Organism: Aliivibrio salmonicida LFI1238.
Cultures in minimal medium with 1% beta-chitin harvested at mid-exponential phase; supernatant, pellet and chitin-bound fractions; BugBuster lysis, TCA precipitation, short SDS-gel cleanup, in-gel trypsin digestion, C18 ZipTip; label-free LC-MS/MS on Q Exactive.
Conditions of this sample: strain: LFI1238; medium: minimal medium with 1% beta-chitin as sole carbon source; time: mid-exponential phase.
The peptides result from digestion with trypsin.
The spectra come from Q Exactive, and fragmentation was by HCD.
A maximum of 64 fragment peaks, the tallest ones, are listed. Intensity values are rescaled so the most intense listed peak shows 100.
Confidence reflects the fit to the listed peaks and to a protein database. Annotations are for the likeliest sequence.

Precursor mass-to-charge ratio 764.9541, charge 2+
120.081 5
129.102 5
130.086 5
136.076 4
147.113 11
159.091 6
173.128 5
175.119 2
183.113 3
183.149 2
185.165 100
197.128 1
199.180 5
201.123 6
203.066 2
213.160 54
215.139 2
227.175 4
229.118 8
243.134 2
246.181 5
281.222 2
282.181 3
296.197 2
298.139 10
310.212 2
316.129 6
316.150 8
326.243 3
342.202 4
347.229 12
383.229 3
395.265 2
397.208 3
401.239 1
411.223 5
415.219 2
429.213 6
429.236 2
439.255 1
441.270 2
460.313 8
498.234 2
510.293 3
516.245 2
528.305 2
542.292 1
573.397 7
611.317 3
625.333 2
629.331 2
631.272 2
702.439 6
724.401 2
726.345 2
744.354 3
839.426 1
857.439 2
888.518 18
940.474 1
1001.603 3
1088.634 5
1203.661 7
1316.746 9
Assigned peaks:
- y1, 147.113
- y2, 246.181
- y3, 347.229
- y4, 460.313
- y5, 573.397
- y6, 702.439
- y7, 888.518
- y8, 1001.603
- y9, 1088.634
- y10, 1203.661
- y11, 1316.746
- b2, 213.160
- b3, 326.243
- b4, 441.270
- b5, 528.305
- y1-H2O, 129.102
- y1-NH3, 130.086
- b5-H2O, 510.293
- a2, 185.165
- int. SI-CO, 173.128
- int. SI-H2O, 183.113
- int. LT-H2O, 197.128
- int. IL-CO, 199.180
- int. SI, 201.123
- int. DS, 203.066
- int. LT, 215.139
- int. IL, 227.175
- int. LD, 229.118
- int. EL, 243.134
- int. LDS-H2O, 298.139
- int. WE, 316.129
- int. LDS, 316.150
- int. ILD, 342.202
- int. IWE, 429.213
- int. ILDS, 429.236
- int. SIWE, 516.245
- imm W, 159.091
Best hit: VILDSIWELLTVK 0.99
PTMs: none; Chemical formula: C73H121N15O20; Mass error: +1.6 ppm; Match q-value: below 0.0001; Source protein: Uncharacterized protein (VSAL_I2848, B6ENB4); Protein's organism: Aliivibrio salmonicida; Order not fixed by the main ion series: V1-I2